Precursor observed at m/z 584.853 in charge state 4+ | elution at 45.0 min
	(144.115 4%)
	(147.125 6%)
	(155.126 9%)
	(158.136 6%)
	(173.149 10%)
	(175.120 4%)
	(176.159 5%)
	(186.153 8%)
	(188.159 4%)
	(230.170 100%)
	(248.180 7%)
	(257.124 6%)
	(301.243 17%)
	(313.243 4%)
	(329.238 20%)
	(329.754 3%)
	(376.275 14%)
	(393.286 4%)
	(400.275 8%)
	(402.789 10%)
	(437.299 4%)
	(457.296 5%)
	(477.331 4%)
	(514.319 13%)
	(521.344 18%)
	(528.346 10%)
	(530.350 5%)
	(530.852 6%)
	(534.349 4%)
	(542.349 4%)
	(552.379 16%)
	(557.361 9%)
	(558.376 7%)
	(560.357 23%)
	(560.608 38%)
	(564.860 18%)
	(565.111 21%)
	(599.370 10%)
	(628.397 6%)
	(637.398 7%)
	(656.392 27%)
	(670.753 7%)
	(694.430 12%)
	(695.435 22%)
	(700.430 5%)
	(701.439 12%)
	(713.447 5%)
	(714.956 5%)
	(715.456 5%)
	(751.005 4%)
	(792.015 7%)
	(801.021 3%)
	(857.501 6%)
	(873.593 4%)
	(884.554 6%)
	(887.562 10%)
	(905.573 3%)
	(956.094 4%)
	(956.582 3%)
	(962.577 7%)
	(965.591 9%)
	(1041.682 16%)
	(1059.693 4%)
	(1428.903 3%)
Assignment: (+229.16)-VAGGAAPSK(+229.16)PAS(+79.97)AK(+229.16)K(+229.16)
Certainty: 98%
Formula: C90[13C]16H183N22[15N]4O29P
Calculated monoisotopic mass: 2335.3800 Da
Share of listed intensity explained: 52%
Cleavages seen: 8 of 14
Source protein: Nucleolar and coiled-body phosphoprotein 1 (NOLC1, Q14978)
Protein's organism: Homo sapiens
Identified fragments: 376.275 y1 +K(+229.16); 402.789 y3++ +AK(+229.16); 329.238 b1 +(+229.16)-V; 400.275 b2 +A; 457.296 b3 +G; 514.319 b4 +G; 656.392 b6 +AA; 599.370 b9++ +PSK(+229.16); 873.593 y4-H3PO4; 437.299 y4-H3PO4++; 1041.682 y6-H3PO4; 521.344 y6-H3PO4++; 792.015 y9-H3PO4++; 301.243 a1; 628.397 a6; 560.357 parent-H3PO4++++; 257.124 int AGGA; 542.349 int PSK(+229.16); 230.170 tag ion; 560.608 parent-H3PO4++++ 13C

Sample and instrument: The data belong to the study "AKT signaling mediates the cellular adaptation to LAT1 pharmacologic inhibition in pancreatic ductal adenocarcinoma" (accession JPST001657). This sample is of Homo sapiens origin. The protease used was trypsin. Measured on Q Exactive.